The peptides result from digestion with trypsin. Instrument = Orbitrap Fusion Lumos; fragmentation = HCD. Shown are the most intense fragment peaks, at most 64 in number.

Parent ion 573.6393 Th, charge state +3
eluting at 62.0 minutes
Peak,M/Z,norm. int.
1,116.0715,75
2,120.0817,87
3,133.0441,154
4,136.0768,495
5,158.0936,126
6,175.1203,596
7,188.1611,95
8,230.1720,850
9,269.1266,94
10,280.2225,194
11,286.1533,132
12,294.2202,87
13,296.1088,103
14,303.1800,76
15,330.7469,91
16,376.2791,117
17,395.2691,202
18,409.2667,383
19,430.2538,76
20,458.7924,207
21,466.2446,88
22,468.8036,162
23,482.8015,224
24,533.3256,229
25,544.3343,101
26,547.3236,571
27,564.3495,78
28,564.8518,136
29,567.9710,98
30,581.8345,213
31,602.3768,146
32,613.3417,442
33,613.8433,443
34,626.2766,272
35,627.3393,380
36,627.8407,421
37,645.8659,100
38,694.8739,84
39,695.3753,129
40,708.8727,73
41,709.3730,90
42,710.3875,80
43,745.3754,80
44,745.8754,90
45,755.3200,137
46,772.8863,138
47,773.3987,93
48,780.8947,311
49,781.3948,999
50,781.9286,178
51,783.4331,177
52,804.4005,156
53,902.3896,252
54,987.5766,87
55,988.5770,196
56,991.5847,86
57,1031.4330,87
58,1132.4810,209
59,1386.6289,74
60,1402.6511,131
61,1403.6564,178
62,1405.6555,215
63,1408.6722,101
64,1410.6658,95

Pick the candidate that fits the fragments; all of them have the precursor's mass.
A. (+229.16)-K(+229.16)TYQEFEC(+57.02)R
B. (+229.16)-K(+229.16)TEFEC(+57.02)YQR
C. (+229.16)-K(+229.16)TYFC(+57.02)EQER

Best fit: B
Matching b and y ions: 5 for A, 14 for B and 5 for C.

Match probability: 99%
Ion assignments:
120.0817: F immonium
133.0441: C(cam) immonium
136.0768: Y immonium
158.0936: y1-NH3
175.1203: y1
230.1720: whole tag
286.1533: y2-NH3
294.2202: b1++
303.1800: y2
409.2667: b3++
466.2446: y3
482.8015: b4++
547.3236: b5++
567.9710: precursor-NH3+++
626.2766: y4
627.3393: b6++
627.8407: b6++ M+1
708.8727: b7++
709.3730: b7++ M+1
755.3200: y5
902.3896: y6
1031.4330: y7
1132.4810: y8